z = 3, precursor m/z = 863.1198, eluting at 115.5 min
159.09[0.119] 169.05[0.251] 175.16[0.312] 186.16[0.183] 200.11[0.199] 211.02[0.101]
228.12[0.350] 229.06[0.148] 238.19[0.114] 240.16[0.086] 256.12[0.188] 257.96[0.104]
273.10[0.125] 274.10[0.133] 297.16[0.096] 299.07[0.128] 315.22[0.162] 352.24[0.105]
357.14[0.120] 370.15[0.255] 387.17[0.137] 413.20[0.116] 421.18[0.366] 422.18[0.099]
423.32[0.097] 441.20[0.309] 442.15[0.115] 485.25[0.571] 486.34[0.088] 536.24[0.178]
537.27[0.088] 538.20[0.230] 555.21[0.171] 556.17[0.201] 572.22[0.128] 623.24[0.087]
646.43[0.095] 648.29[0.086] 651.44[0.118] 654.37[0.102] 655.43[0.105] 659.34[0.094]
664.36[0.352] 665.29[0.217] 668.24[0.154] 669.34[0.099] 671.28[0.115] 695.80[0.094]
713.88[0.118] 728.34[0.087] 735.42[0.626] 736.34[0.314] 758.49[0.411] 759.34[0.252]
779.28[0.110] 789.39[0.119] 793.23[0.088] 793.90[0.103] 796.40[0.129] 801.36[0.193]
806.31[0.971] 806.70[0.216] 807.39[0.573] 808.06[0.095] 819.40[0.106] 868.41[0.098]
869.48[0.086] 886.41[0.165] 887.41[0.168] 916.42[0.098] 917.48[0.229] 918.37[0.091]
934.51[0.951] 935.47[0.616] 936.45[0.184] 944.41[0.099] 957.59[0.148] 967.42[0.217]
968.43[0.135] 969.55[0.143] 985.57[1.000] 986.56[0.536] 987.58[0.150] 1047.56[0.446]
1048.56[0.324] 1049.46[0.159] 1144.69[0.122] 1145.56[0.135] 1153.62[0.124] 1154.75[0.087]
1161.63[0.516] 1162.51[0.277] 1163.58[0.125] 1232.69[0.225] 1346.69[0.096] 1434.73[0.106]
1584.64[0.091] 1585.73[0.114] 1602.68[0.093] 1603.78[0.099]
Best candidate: VQSWKGSLVPASNANLQAAQDFVR at M+1
Probability correct: 99%
Other contenders: none in contention
PTMs: none
Elemental formula: C114H180N34O35
Calculated monoisotopic mass: 2585.3350 Da
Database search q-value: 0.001
Protein match: Inter-alpha-trypsin inhibitor heavy chain H1 (Itih1, Q61702)
Residues: 334-357
Precursor neutral mass: 2586.338 Da (M+1 peak)
Residues the ladder does not order: V1-Q2, W4-S7, P10-A11
Labelled peaks: W immonium = 159.09, y1 = 175.16, a2 = 200.11, b2 = 228.12, y2 = 274.10, b3-H2O = 297.16, b3 = 315.22, b7²⁺ = 387.17, y3 = 421.18, y3 isotope = 422.18, y4 = 536.24, y5 = 664.36, y6 = 735.42, y6 isotope = 736.34, y21³⁺ = 758.49, y7-NH3 = 789.39, y15²⁺ = 801.36, y7 = 806.31, b8 = 886.41, y8-NH3 or b18-H2O²⁺ = 917.48, y8 = 934.51, y8 isotope = 935.47, a9 = 957.59, b9 = 985.57, b9 isotope = 986.56, y9 = 1047.56, y9 isotope = 1048.56, b11 = 1153.62, b11 isotope = 1154.75, y10 = 1161.63, y10 isotope = 1162.51, y11 = 1232.69, y12 = 1346.69

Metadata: Organism(s): Mus musculus. Protein cleavage by trypsin. The fragment scans are low resolution (about ±0.5 m/z).